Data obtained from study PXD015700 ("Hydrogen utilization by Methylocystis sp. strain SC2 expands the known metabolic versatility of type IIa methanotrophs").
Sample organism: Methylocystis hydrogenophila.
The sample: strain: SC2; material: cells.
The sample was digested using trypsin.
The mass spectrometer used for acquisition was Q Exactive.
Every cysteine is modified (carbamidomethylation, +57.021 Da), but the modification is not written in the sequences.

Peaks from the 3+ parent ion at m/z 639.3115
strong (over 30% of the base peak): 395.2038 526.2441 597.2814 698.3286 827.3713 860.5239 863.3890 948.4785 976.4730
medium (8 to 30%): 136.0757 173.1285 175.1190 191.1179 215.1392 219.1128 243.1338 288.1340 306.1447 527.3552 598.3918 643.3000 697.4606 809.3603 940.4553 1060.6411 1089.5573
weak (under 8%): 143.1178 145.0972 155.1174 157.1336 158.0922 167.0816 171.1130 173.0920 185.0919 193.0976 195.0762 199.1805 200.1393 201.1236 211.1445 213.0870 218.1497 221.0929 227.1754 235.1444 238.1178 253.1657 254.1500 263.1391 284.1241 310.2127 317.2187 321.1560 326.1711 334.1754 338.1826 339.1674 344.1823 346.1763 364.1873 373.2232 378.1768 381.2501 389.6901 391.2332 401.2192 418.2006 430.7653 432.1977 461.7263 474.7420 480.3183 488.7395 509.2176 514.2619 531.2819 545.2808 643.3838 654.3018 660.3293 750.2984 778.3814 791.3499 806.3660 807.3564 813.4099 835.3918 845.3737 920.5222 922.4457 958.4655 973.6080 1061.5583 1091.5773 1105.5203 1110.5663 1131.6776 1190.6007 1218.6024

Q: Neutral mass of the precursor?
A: 1914.913 Da. Working: subtract the proton mass 1.00728 from the m/z, then multiply by 3.

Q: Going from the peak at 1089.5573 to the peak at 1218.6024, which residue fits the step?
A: The gap comes to 129.0451. The residue that fits is glutamate (E), residue mass 129.0426.

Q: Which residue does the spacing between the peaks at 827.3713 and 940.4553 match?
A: The gap amounts to 113.0840; the matching residue is leucine or isoleucine (L/I) at residue mass 113.0841.

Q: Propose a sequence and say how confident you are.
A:
1. IREDEYGLLETAMGYR (very high, 99%)

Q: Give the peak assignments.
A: 136.0757 (imm Y), 143.1178 (internal-GL-CO), 145.0972 (internal-TA-CO), 158.0922 (y1-NH3), 171.1130 (internal-GL), 173.0920 (internal-TA), 175.1190 (y1), 191.1179 (b3-H2O(2+)), 193.0976 (internal-YG-CO), 199.1805 (internal-LL-CO), 215.1392 (internal-LE-CO), 221.0929 (internal-YG), 227.1754 (internal-LL), 243.1338 (internal-LE), 253.1657 (b2-NH3), 321.1560 (y2-NH3), 326.1711 (internal-LET-H2O), 334.1754 (internal-YGL), 338.1826 (y2), 344.1823 (internal-LET), 378.1768 (y3-NH3), 395.2038 (y3), 432.1977 (b7(2+)), 461.7263 (y8-H2O(2+)), 488.7395 (b8(2+)), 509.2176 (y4-NH3), 514.2619 (b4), 526.2441 (y4), 545.2808 (b9(2+)), 597.2814 (y5), 643.3000 (b5), 660.3293 (b11(2+)), 698.3286 (y6), 806.3660 (b6), 809.3603 (y7-H2O), 827.3713 (y7), 835.3918 (a7), 845.3737 (b7-H2O), 863.3890 (b7), 922.4457 (y8-H2O), 940.4553 (y8), 948.4785 (a8), 958.4655 (b8-H2O), 976.4730 (b8), 1061.5583 (a9), 1089.5573 (b9), 1110.5663 (y10), 1190.6007 (a10), 1218.6024 (b10)

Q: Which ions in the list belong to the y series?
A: y1, y2, y3, y4, y5, y6, y7, y8 and y10.

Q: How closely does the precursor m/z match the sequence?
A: Referenced to the computed m/z of 639.3121, the error is -1.0 ppm.

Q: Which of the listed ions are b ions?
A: b4, b5, b6, b7, b8, b9, b10 and b11.